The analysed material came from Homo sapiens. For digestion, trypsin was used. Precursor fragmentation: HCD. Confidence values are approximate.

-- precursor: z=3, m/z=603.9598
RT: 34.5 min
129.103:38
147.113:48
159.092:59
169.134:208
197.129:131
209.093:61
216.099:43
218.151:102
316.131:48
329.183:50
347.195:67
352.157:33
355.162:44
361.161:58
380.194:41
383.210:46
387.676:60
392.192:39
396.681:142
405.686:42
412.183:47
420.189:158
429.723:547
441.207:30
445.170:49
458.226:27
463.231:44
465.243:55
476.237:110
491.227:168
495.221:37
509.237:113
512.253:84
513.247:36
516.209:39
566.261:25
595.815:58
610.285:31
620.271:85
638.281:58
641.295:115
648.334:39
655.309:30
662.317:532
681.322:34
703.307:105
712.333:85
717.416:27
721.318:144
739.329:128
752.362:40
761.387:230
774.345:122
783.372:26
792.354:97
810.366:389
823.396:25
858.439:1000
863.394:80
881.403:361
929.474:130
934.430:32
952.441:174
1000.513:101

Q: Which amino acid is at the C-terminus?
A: K, that is, lysine.

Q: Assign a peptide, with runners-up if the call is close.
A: EPGPGAETAAAPVWEEAK (almost certain)

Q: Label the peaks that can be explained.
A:
| m/z | ion |
|---|---|
| 129.10 | y1-H2O+ |
| 147.11 | y1+ |
| 159.09 | Imm-W |
| 169.13 | PV-CO internal |
| 197.13 | PV internal |
| 209.09 | b2-H2O+ |
| 218.15 | y2+ |
| 316.13 | WE internal |
| 329.18 | y3-H2O+ |
| 347.20 | y3+ |
| 355.16 | PGAE internal |
| 380.19 | PGPGA internal |
| 383.21 | PVW internal |
| 420.19 | b5-H2O+ |
| 429.72 | y7++ |
| 445.17 | WEE internal |
| 458.23 | y4-H2O+ |
| 465.24 | y8++ |
| 476.24 | y4+ |
| 491.23 | b6-H2O+ |
| 509.24 | b6+ |
| 512.25 | PVWE internal |
| 516.21 | WEEA internal |
| 610.29 | a7+ |
| 620.27 | b7-H2O+ |
| 638.28 | b7+ |
| 641.30 | PVWEE internal |
| 662.32 | y5+ |
| 712.33 | PVWEEA internal |
| 721.32 | b8-H2O+ |
| 739.33 | b8+ |
| 761.39 | y6+ |
| 792.35 | b9-H2O+ |
| 810.37 | b9+ |
| 858.44 | y7+ |
| 863.39 | b10-H2O+ |
| 881.40 | b10+ |
| 929.47 | y8+ |
| 934.43 | b11-H2O+ |
| 952.44 | b11+ |
| 1000.51 | y9+ |

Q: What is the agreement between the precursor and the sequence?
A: The deviation from the calculated m/z of 603.9600 is -0.3 ppm.

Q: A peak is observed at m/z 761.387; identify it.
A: The identity of the m/z 761.387 peak is y6+: the last 6 residues (VWEEAK), charge 1+.